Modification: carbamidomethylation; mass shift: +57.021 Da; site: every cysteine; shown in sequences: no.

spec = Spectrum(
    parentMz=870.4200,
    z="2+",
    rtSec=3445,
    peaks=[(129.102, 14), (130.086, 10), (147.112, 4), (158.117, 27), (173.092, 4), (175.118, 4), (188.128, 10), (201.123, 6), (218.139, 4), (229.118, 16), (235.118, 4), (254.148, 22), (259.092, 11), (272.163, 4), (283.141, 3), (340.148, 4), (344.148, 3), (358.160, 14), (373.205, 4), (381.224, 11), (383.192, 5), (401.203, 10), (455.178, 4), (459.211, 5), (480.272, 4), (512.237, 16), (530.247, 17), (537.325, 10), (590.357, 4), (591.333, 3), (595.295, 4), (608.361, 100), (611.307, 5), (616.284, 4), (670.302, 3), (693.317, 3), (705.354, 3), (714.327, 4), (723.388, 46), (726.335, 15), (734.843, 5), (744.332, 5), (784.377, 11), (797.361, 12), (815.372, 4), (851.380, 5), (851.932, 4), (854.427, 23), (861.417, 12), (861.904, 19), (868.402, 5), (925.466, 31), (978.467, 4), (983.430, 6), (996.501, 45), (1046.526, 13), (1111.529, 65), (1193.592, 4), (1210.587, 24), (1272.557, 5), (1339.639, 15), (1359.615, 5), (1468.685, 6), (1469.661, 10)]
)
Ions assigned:
ion	m/z
y1-H2O	129.102
y1-NH3	130.086
y1	147.112
b2	173.092
internal TV	201.123
internal VE	229.118
internal PH	235.118
b3-H2O	254.148
internal EE	259.092
b3	272.163
internal VEE-H2O	340.148
internal VEE	358.160
a4	373.205
y3	381.224
b4-H2O	383.192
b4	401.203
internal TVEE	459.211
b5-H2O	512.237
b5	530.247
y4	537.325
y5-NH3	591.333
y5	608.361
b6-H2O	611.307
y6	723.388
b7-H2O	726.335
y13^2+	734.843
b7	744.332
y14^2+	784.377
b15^2+	797.361
b8	815.372
y7	854.427
p-H2O^2+	861.417
p-NH3^2+	861.904
b9-H2O	868.402
y8	925.466
y9	996.501
y10	1111.529
y11	1210.587
y12	1339.639
b13	1359.615
y13	1468.685
Rank 1: ATVEEVDAAMN(deam)ARPHK [99%]
PTMs: deamidation on N11
Elemental formula: C72H118N22O26S
Calculated monoisotopic mass: 1738.8308 Da
Bonds covered: 13 of 15
Residues whose order the peaks leave open: A1-T2, P14-H15

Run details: The material is from Homo sapiens. Experimental condition: run type: fraction series; strain: HEK293; material: cells; dose: 250 µg peptide; fraction: 03. For these spectra the fragmentation method was HCD.